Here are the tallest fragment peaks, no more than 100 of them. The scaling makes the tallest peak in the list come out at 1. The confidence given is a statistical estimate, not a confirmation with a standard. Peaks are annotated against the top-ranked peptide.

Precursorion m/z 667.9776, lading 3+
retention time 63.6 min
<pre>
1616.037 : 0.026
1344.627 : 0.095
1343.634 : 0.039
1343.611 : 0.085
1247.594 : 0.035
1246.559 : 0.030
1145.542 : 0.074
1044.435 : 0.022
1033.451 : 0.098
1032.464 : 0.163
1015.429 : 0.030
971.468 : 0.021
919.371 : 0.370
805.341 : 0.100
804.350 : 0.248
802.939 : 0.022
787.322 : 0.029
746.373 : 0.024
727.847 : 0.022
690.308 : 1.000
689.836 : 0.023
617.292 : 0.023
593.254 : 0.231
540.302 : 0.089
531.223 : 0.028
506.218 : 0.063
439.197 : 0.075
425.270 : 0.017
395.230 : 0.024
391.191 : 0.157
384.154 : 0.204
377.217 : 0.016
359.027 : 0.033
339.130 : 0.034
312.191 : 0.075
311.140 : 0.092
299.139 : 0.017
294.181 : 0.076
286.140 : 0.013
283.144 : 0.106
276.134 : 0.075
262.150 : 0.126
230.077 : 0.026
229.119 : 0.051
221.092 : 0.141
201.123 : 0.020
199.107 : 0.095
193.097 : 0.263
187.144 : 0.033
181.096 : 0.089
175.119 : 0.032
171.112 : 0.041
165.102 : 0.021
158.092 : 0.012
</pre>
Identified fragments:
175.119  y1
262.150  y2
391.191  y3
506.218  y4
593.254  y5
690.308  y6
804.350  y7
919.371  y8
1032.464  y9
1145.542  y10
1343.634  y12
221.092  b2
384.154  b3
531.223  b4
158.092  y1-17
787.322  y7-17
1015.429  y9-17
727.847  y13-17^2
193.097  a2
171.112  int PT-28
181.096  int PT-18
199.107  int PT
201.123  int ID-28
229.119  int ID
230.077  int DN
276.134  int FQ
283.144  int YF-28
294.181  int PTI-18
311.140  int YF
312.191  int PTI
439.197  int YFQ
540.302  int PTIID
ID: GYYFQPTIIDNPSDESR
Confidence in the match: 0.99
Other candidates: n/a
Modified residues: none; Formula: C89H128N22O31; Precursor mass error: -0.3 ppm; Intensity explained: 84%; Bond coverage: 14 of 16; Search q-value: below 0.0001; Taxon: Sordaria macrospora

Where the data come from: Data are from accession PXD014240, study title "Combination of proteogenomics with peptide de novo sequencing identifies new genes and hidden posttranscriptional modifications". Sample from Sordaria macrospora. Recorded for this sample: strain: R19027 (wild type); genotype: wild type; genome: PRJNA391581; material: mycelium; time: 7 days; medium: BMM liquid medium; method: trypsin digestion, pH 8. The enzyme used for digestion was trypsin.